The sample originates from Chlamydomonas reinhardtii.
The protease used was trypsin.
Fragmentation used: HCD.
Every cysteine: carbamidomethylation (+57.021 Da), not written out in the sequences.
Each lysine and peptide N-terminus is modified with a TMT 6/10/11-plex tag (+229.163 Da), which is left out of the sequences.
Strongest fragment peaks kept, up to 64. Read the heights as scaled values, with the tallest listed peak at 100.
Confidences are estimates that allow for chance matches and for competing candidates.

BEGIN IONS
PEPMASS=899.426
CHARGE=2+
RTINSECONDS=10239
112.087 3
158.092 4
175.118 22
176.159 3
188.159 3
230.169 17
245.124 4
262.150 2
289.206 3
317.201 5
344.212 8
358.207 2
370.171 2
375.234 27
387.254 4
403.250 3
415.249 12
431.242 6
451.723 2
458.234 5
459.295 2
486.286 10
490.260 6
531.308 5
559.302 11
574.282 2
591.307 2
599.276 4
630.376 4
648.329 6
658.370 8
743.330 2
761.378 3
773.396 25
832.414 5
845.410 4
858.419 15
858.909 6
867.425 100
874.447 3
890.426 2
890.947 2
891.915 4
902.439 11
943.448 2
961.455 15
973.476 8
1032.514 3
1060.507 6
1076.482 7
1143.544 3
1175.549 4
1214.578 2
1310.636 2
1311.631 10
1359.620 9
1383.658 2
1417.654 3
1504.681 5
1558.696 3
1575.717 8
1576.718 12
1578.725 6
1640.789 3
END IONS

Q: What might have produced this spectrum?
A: SNQVDEASM[+15.9949]TDLSR
ID confidence: 99%

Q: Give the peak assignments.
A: 867.425 -> precursor-CH4SO²⁺, 375.234 -> y3, 773.396 -> b5, 175.118 -> y1, 230.169 -> tag ion, 961.455 -> y9-CH4SO, 902.439 -> b6, 559.302 -> b3, 1359.620 -> b11-CH4SO, 658.370 -> b4, 973.476 -> b7, 1076.482 -> y10-CH4SO, 490.260 -> y4, 1060.507 -> b8, 431.242 -> b2, 832.414 -> y8-CH4SO, 531.308 -> a3, 317.201 -> b1, 158.092 -> y1-NH3, 245.124 -> y2-NH3, 630.376 -> a4, 1175.549 -> y11-CH4SO, 403.250 -> a2, 1417.654 -> y13-CH4SO, 289.206 -> a1, 761.378 -> y7-CH4SO, 112.087 -> immonium R-NH3, 874.447 -> a6, 1032.514 -> a8, 1143.544 -> b9-CH4SO, 591.307 -> y5, 890.426 -> precursor-H2O²⁺, 262.150 -> y2, 358.207 -> y3-NH3, 574.282 -> y5-NH3

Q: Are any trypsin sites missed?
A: No, none.

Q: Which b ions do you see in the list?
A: b1, b2, b3, b4, b5, b6, b7 and b8.

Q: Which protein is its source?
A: non-specific serine/threonine protein kinase (CHLRE_05g232750v5, Q6UPR2), residues 482 to 495.